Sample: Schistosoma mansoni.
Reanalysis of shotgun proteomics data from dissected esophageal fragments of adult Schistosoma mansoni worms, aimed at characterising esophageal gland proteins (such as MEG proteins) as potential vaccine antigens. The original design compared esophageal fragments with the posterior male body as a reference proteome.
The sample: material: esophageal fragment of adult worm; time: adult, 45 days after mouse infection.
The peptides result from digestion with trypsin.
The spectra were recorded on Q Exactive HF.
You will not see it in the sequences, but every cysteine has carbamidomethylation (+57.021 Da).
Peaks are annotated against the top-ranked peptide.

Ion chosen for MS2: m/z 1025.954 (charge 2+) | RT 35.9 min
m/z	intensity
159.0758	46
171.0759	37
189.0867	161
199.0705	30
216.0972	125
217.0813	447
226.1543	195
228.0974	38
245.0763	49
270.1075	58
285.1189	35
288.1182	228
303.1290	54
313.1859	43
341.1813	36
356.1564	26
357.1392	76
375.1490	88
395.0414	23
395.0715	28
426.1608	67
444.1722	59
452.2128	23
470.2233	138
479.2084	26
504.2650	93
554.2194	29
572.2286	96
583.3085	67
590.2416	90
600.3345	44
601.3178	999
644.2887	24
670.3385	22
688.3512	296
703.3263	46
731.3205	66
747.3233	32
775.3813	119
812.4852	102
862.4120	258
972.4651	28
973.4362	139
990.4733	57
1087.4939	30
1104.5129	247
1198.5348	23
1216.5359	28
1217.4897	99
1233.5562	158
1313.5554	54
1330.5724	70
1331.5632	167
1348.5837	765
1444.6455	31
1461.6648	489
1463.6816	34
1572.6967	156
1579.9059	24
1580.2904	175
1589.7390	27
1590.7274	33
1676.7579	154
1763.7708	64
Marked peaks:
159.0758 → internal AS
189.0867 → a2
199.0705 → b2-H2O
216.0972 → internal SQ
217.0813 → b2
226.1543 → internal PK
245.0763 → internal DE
270.1075 → b3-H2O
285.1189 → internal SSQ-H2O
288.1182 → b3
303.1290 → internal SSQ
313.1859 → internal SPK
341.1813 → internal PKN[+0.9840]
357.1392 → b4-H2O
375.1490 → b4
444.1722 → b5-H2O
470.2233 → internal PKN[+0.9840]E
504.2650 → y4
572.2286 → b6-H2O
583.3085 → y5-H2O
590.2416 → b6
601.3178 → y5
670.3385 → y6-H2O
688.3512 → y6
703.3263 → b7
775.3813 → y7
862.4120 → y8
972.4651 → y9-H2O
973.4362 → y9-NH3
990.4733 → y9
1087.4939 → y10-NH3
1104.5129 → y10
1216.5359 → y11-NH3
1233.5562 → y11
1330.5724 → y12-H2O
1331.5632 → y12-NH3
1348.5837 → y12
1444.6455 → y13-NH3
1461.6648 → y13
1572.6967 → y14-NH3
1589.7390 → y14
1676.7579 → y15
Interpretation: SEASSQIDENQSSSPKN[+0.9840]EL
Conf.: 95%
Protein match: Endoplasmin (Q9NHY5)
Measured neutral mass: 2049.893 Da